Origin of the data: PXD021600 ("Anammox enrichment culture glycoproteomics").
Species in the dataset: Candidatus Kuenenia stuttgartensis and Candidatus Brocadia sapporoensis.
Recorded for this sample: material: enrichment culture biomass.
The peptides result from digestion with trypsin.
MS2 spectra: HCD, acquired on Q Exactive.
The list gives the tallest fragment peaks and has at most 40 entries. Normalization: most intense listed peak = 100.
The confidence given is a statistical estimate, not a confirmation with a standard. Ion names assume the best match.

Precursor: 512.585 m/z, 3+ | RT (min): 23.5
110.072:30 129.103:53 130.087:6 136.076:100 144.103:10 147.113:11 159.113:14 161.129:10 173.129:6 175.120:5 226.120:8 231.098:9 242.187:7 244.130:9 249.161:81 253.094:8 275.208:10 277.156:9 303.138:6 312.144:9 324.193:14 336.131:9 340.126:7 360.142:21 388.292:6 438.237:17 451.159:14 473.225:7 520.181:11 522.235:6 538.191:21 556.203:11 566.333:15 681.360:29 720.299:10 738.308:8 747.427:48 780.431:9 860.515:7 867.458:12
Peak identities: nothing assigned
Match: unidentified
Neutral mass: 1534.733 Da